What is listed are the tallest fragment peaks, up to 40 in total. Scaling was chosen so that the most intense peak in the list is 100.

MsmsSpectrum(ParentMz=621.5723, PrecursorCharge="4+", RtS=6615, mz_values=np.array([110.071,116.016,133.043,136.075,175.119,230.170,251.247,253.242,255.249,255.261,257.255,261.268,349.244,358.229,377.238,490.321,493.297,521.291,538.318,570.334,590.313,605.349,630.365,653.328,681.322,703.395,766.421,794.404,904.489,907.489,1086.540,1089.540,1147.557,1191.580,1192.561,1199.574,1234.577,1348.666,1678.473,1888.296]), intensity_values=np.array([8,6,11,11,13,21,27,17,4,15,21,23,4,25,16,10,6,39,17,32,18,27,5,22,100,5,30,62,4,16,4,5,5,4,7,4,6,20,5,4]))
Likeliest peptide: (+229.16)-QYC(+57.02)IILDPSDEHGRPQLGR
Estimated confidence: 90%
Theoretical neutral mass: 2482.2590 Da
Error: +0.4 ppm
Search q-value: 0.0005
Peak assignments: 175.119 y1, 570.334 y5, 1348.666 y12, 358.229 b1, 521.291 b2, 681.322 b3, 794.404 b4, 907.489 b5, 1147.557 y10-NH3, 493.297 a2, 653.328 a3, 110.071 imm. H, 133.043 imm. C(cam), 136.075 imm. Y, 230.170 intact tag

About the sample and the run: Species of origin: Mytilus galloprovincialis. Sample details: run type: fraction series; material: gills; mixed conditions: control, solvent control (acetone) and TDCPP 10 µg/L at 7 and 28 days; extract: high pH reversed-phase peptide fraction; fraction: fraction 5. The protease here was trypsin. The experiment used LTQ Orbitrap Elite as its mass spectrometer.